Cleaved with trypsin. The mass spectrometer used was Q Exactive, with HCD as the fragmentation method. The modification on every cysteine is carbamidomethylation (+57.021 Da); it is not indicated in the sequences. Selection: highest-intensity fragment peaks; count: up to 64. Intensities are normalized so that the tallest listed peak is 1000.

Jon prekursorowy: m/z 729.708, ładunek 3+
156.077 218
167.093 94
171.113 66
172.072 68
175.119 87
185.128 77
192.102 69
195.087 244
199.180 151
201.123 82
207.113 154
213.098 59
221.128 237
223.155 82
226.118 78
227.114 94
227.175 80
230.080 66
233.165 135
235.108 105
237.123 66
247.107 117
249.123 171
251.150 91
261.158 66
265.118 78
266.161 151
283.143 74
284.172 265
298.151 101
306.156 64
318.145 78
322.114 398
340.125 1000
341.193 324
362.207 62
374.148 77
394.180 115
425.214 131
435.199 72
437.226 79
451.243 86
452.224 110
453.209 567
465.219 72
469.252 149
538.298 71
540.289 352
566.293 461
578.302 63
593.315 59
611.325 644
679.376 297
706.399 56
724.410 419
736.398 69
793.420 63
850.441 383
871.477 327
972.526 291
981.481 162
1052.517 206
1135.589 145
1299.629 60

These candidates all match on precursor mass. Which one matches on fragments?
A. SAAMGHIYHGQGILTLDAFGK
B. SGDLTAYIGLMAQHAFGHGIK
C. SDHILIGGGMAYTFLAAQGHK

Choice C, SDHILIGGGMAYTFLAAQGHK.

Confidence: 0.99
Interpreted peaks:
| m/z | ion |
|---|---|
| 284.172 | y2 |
| 341.193 | y3 |
| 469.252 | y4 |
| 540.289 | y5 |
| 611.325 | y6 |
| 724.410 | y7 |
| 871.477 | y8 |
| 972.526 | y9 |
| 1135.589 | y10 |
| 340.125 | b3 |
| 453.209 | b4 |
| 566.293 | b5 |
| 679.376 | b6 |
| 736.398 | b7 |
| 793.420 | b8 |
| 850.441 | b9 |
| 981.481 | b10 |
| 1052.517 | b11 |
| 266.161 | y2-H2O |
| 451.243 | y4-H2O |
| 452.224 | y4-NH3 |
| 322.114 | b3-H2O |
| 435.199 | b4-H2O |
| 425.214 | a4 |
| 538.298 | a5 |
| 167.093 | GH-CO internal |
| 171.113 | IG internal |
| 172.072 | GGG internal |
| 185.128 | LA internal |
| 195.087 | GH internal |
| 199.180 | IL-CO internal |
| 207.113 | AY-CO internal |
| 221.128 | TF-CO internal |
| 223.155 | HI-CO internal |
| 227.175 | IL internal |
| 233.165 | FL-CO internal |
| 235.108 | AY internal |
| 237.123 | YT-CO internal |
| 247.107 | YT-H2O internal |
| 249.123 | TF internal |
| 251.150 | HI internal |
| 261.158 | FL internal |
| 265.118 | YT internal |
| 362.207 | TFL internal |
| 394.180 | AQGH internal |